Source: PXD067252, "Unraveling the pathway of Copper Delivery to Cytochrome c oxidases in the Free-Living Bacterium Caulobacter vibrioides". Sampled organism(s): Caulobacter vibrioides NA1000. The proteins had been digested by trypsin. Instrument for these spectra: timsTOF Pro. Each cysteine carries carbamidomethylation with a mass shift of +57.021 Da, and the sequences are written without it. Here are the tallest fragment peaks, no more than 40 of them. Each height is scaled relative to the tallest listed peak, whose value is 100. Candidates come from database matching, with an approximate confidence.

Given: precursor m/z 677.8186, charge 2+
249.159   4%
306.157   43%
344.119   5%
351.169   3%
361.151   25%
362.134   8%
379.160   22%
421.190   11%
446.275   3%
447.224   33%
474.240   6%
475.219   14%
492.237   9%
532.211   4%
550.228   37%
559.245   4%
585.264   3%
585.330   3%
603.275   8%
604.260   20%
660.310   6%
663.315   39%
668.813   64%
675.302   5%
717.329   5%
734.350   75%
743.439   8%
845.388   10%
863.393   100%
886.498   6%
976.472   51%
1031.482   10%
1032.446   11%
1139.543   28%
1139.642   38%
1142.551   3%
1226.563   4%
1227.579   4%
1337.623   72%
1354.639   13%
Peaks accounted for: y2 +MR = 306.157 | y3 +D = 421.190 | y4 +E = 550.228 | y5 +L = 663.315 | y6 +A = 734.350 | y7 +E = 863.393 | y8 +I = 976.472 | y9 +Y = 1139.543 | y10 +S = 1226.563 | b3 +QSY = 379.160 | b4 +I = 492.237 | y4-H2O = 532.211 | y6-NH3 = 717.329 | y7-H2O = 845.388 | b3-H2O = 361.151 | b3-NH3 = 362.134 | b4-H2O = 474.240 | b4-NH3 = 475.219 | b5-H2O = 603.275 | b5-NH3 = 604.260 | b6-NH3 = 675.302 | b9-H2O = 1031.482 | b9-NH3 = 1032.446 | a3 = 351.169 | p-H2O++ = 668.813
Best hit: QSYIEALEDMR, 0.99
Modifications: none; Molecular formula: C57H91N15O21S; Monoisotopic mass: 1353.6235 Da; Intensity explained: 75%; Bonds covered: 9 of 10; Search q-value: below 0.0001; Source protein: Helix-turn-helix DNA-binding protein RodZ (rodZ, A0A0H3C4V7); Position in protein: 63-73; Taxon: Caulobacter vibrioides